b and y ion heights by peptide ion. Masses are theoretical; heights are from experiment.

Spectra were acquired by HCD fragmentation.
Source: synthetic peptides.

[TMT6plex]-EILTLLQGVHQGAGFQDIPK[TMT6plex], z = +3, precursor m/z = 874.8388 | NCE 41
#1 359.21 : 25% (b1)
#2 376.28 : 22% (y1)
#3 472.30 : 22% (b2)
#4 473.33 : 100% (y2)
#5 585.38 : 26% (b3)
#6 586.41 : 20% (y3)
#7 667.41 : 6% (b10^2+)
#8 686.43 : 45% (b4)
#9 701.44 : 6% (y4)
#10 713.89 : 2% (y11^2+)
#11 731.43 : 5% (b11^2+)
#12 759.95 : 4% (b12^2+)
#13 795.46 : 2% (b13^2+)
#14 799.51 : 44% (b5)
#15 823.97 : 2% (b14^2+)
#16 829.50 : 4% (y5)
#17 912.60 : 25% (b6)
#18 976.57 : 2% (y6)
#19 1019.05 : 2% (b17^2+)
#20 1033.59 : 4% (y7)
#21 1040.66 : 10% (b7)
#22 1097.68 : 19% (b8)
#23 1104.63 : 1% (y8)
#24 1161.65 : 5% (y9)
#25 1196.75 : 8% (b9)
#26 1289.71 : 1% (y10)

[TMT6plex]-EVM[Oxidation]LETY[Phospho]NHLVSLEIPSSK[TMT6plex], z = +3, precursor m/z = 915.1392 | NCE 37
#1 359.21 : 8% (b1)
#2 376.28 : 21% (y1)
#3 458.28 : 8% (b2)
#4 463.31 : 7% (y2)
#5 550.34 : 4% (y3)
#6 605.32 : 4% (b3)
#7 647.39 : 100% (y4)
#8 721.81 : 23% (b9^2+)
#9 760.48 : 15% (y5)
#10 778.36 : 10% (b10^2+)
#11 827.89 : 5% (b11^2+)
#12 847.44 : 5% (b5)
#13 889.52 : 10% (y6)
#14 948.49 : 4% (b6)
#15 1002.60 : 5% (y7)
#16 1089.64 : 16% (y8)
#17 1188.70 : 9% (y9)
#18 1301.79 : 4% (y10)
#19 1305.56 : 7% (b8)

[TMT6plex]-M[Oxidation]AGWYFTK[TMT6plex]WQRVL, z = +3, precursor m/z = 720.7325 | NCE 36
#1 132.10 : 8% (y1)
#2 231.17 : 19% (y2)
#3 377.21 : 14% (b1)
#4 387.27 : 19% (y3)
#5 448.24 : 8% (b2)
#6 505.26 : 14% (b3)
#7 515.33 : 17% (y4)
#8 529.84 : 33% (y6^2+)
#9 580.36 : 11% (y7^2+)
#10 653.90 : 19% (y8^2+)
#11 691.34 : 25% (b4)
#12 701.41 : 31% (y5)
#13 730.39 : 25% (b8^2+)
#14 735.43 : 14% (y9^2+)
#15 828.47 : 14% (y10^2+)
#16 854.41 : 17% (b5)
#17 856.98 : 47% (y11^2+)
#18 892.50 : 100% (y12^2+)
#19 1058.67 : 14% (y6)
#20 1159.71 : 14% (y7)
#21 1306.78 : 11% (y8)

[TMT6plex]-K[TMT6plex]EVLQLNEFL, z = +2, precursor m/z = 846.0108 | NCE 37
#1 132.10 : 4% (y1)
#2 279.17 : 9% (y2)
#3 528.84 : 100% (b5^2+)
#4 585.39 : 35% (b6^2+)
#5 587.43 : 8% (b1)
#6 642.41 : 45% (b7^2+)
#7 706.93 : 21% (b8^2+)
#8 716.47 : 16% (b2)
#9 815.54 : 13% (b3)
#10 928.62 : 14% (b4)
#11 1056.68 : 12% (b5)
#12 1169.77 : 2% (b6)
#13 1283.81 : 2% (b7)
#14 1412.85 : 1% (b8)

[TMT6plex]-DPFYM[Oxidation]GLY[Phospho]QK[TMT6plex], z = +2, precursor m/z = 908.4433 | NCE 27
#1 345.20 : 100% (b1)
#2 376.28 : 12% (y1)
#3 442.25 : 2% (b2)
#4 504.33 : 5% (y2)
#5 589.32 : 8% (b3)
#6 614.29 : 1% (y7^2+)
#7 736.35 : 12% (y9^2+)
#8 747.36 : 5% (y3)
#9 752.38 : 10% (b4)
#10 860.45 : 28% (y4)
#11 917.47 : 12% (y5)
#12 1064.50 : 3% (y6)
#13 1069.52 : 1% (b7)
#14 1227.57 : 2% (y7)
#15 1440.61 : 1% (b9)
#16 1471.69 : 10% (y9)

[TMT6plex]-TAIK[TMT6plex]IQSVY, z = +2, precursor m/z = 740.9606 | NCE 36
#1 182.08 : 3% (y1)
#2 281.15 : 1% (y2)
#3 331.22 : 15% (b1)
#4 402.26 : 21% (b2)
#5 436.80 : 32% (b4^2+)
#6 493.34 : 30% (b5^2+)
#7 515.34 : 22% (b3)
#8 557.37 : 84% (b6^2+)
#9 600.89 : 100% (b7^2+)
#10 650.42 : 37% (b8^2+)
#11 872.60 : 8% (b4)
#12 966.58 : 14% (y6)
#13 985.68 : 4% (b5)
#14 1079.67 : 6% (y7)
#15 1113.74 : 4% (b6)
#16 1150.70 : 10% (y8)
#17 1200.77 : 1% (b7)

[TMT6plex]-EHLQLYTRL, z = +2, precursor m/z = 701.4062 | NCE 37
#1 288.20 : 8% (y2)
#2 359.21 : 83% (b1)
#3 369.21 : 100% (b4^2+)
#4 389.25 : 10% (y3)
#5 425.75 : 46% (b5^2+)
#6 496.27 : 71% (b2)
#7 507.28 : 5% (b6^2+)
#8 522.30 : 8% (y8^2+)
#9 552.31 : 16% (y4)
#10 557.81 : 2% (b7^2+)
#11 609.36 : 45% (b3)
#12 635.86 : 23% (b8^2+)
#13 665.40 : 16% (y5)
#14 737.41 : 50% (b4)
#15 793.46 : 35% (y6)
#16 850.50 : 23% (b5)
#17 906.54 : 24% (y7)
#18 1013.56 : 9% (b6)
#19 1043.60 : 38% (y8)
#20 1114.61 : 7% (b7)

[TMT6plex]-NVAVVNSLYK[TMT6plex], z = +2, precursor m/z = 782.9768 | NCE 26
#1 344.21 : 58% (b1)
#2 376.28 : 72% (y1)
#3 443.28 : 81% (b2)
#4 514.32 : 84% (b3)
#5 539.34 : 62% (y2)
#6 613.39 : 100% (b4)
#7 652.42 : 22% (y3)
#8 712.46 : 63% (b5)
#9 739.46 : 35% (y4)
#10 826.50 : 25% (b6)
#11 853.50 : 74% (y5)
#12 913.53 : 22% (b7)
#13 952.57 : 77% (y6)
#14 1026.61 : 27% (b8)
#15 1051.63 : 42% (y7)
#16 1122.67 : 76% (y8)
#17 1189.68 : 32% (b9)
#18 1221.74 : 31% (y9)

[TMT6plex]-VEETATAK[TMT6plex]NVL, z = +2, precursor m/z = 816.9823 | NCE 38
#1 231.17 : 15% (y2)
#2 329.24 : 75% (b1)
#3 458.28 : 55% (b2)
#4 587.32 : 49% (b3)
#5 644.88 : 45% (b8^2+)
#6 688.37 : 44% (b4)
#7 701.90 : 100% (b9^2+)
#8 751.43 : 44% (b10^2+)
#9 759.41 : 31% (b5)
#10 773.51 : 23% (y5)
#11 860.46 : 28% (b6)
#12 874.56 : 23% (y6)
#13 931.49 : 22% (b7)
#14 945.59 : 15% (y7)
#15 1046.64 : 17% (y8)
#16 1175.68 : 15% (y9)
#17 1304.73 : 20% (y10)

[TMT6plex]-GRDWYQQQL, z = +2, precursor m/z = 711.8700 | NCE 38
#1 132.10 : 16% (y1)
#2 260.16 : 17% (y2)
#3 287.19 : 4% (b1)
#4 372.70 : 17% (b4^2+)
#5 388.22 : 4% (y3)
#6 443.29 : 16% (b2)
#7 454.23 : 27% (b5^2+)
#8 518.26 : 95% (b6^2+)
#9 558.32 : 74% (b3)
#10 582.29 : 100% (b7^2+)
#11 646.32 : 49% (b8^2+)
#12 679.34 : 1% (y5)
#13 744.40 : 10% (b4)
#14 865.42 : 5% (y6)
#15 907.46 : 23% (b5)
#16 980.45 : 2% (y7)
#17 1035.52 : 31% (b6)
#18 1163.58 : 15% (b7)

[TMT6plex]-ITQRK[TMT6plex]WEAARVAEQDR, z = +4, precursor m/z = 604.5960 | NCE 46
#1 175.12 : 100% (y1)
#2 290.15 : 5% (y2)
#3 343.25 : 11% (b1)
#4 364.73 : 2% (b4^2+)
#5 418.20 : 13% (y3)
#6 437.23 : 1% (y7^2+)
#7 444.30 : 5% (b2)
#8 467.62 : 3% (b7^3+)
#9 472.75 : 1% (y8^2+)
#10 491.30 : 2% (b8^3+)
#11 508.27 : 9% (y9^2+)
#12 514.98 : 1% (b9^3+)
#13 547.25 : 5% (y4)
#14 567.01 : 1% (b10^3+)
#15 572.36 : 4% (b3)
#16 618.28 : 13% (y5)
#17 665.83 : 1% (y11^2+)
#18 666.73 : 2% (b13^3+)
#19 700.92 : 1% (b7^2+)
#20 717.35 : 10% (y6)
#21 728.46 : 4% (b4)
#22 747.76 : 9% (b15^3+)
#23 771.96 : 2% (b9^2+)

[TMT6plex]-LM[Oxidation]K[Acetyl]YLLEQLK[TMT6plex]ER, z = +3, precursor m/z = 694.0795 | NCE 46
#1 175.12 : 100% (y1)
#2 304.16 : 12% (y2)
#3 330.70 : 9% (b3^2+)
#4 343.25 : 83% (b1)
#5 451.78 : 27% (y5^2+)
#6 490.29 : 13% (b2)
#7 516.31 : 11% (y6^2+)
#8 572.85 : 10% (y7^2+)
#9 629.39 : 17% (y8^2+)
#10 660.40 : 37% (b3)
#11 661.42 : 26% (y3)
#12 710.92 : 13% (y9^2+)
#13 774.50 : 14% (y4)
#14 795.97 : 12% (y10^2+)
#15 823.46 : 23% (b4)
#16 902.56 : 25% (y5)
#17 1031.60 : 35% (y6)
#18 1144.69 : 45% (y7)
#19 1257.77 : 31% (y8)
#20 1420.84 : 17% (y9)

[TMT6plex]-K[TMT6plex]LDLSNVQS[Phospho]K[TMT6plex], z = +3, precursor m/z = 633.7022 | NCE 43
#1 294.22 : 7% (b1^2+)
#2 350.76 : 3% (b2^2+)
#3 376.28 : 15% (y1)
#4 408.27 : 100% (b3^2+)
#5 464.82 : 9% (b4^2+)
#6 508.33 : 16% (b5^2+)
#7 565.35 : 35% (b6^2+)
#8 587.43 : 5% (b1)
#9 614.89 : 6% (b7^2+)
#10 678.92 : 2% (b8^2+)
#11 815.54 : 8% (b3)
#12 928.62 : 2% (b4)
#13 1015.66 : 1% (b5)
#14 1129.70 : 4% (b6)

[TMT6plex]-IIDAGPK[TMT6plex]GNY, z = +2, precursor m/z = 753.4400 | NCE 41
#1 343.25 : 89% (b1)
#2 456.34 : 25% (b2)
#3 571.37 : 100% (b3)
#4 577.37 : 5% (b7^2+)
#5 605.88 : 3% (b8^2+)
#6 642.40 : 21% (b4)
#7 662.90 : 3% (b9^2+)
#8 699.42 : 23% (b5)
#9 710.40 : 6% (y4)
#10 796.48 : 2% (b6)
#11 807.46 : 23% (y5)
#12 864.48 : 21% (y6)
#13 935.51 : 25% (y7)
#14 1050.54 : 10% (y8)
#15 1163.63 : 9% (y9)